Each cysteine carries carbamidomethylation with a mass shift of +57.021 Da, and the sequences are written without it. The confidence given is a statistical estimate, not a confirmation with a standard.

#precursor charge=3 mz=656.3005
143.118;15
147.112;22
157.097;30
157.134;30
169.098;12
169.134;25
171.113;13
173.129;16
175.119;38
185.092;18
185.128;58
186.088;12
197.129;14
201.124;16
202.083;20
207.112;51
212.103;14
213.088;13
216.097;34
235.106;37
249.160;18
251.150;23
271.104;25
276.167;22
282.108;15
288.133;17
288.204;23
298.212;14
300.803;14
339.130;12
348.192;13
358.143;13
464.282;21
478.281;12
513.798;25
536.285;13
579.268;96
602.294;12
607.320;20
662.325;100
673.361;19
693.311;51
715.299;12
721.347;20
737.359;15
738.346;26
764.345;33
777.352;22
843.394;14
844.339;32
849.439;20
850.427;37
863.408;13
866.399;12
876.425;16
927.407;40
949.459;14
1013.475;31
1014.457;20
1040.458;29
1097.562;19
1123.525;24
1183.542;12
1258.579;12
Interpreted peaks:
y1: 175.119
y4: 579.268
y5: 693.311
y6: 764.345
y7: 927.407
y9: 1123.525
b2: 185.092
b6: 715.299
b7: 844.339
b9: 1040.458
a2: 157.097
Sequence: SPTEYHEPVYANPFCR
Reliability: very strong, 99%
Theoretical neutral mass: 1965.8679 Da | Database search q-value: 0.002 | Protein match: Palmdelphin (Palmd, Q4KM62) | Position in protein: 252-267 | Taxon: Rattus norvegicus | Residues whose order the peaks leave open: S1-P2, T3-H6, P8-V9, P13-C15

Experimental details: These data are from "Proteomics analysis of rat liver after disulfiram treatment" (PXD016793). Species: Rattus norvegicus. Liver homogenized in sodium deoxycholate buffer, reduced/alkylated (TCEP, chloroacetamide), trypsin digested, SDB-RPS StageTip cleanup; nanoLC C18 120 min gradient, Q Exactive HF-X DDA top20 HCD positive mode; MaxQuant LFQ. Recorded for this sample: strain: Sprague-Dawley; material: liver; treatment: none (standard diet alone); dose: 0 mg/kg body weight; medium: standard diet; time: 12 weeks. Cleavage enzyme: trypsin. Fragmentation technique: HCD.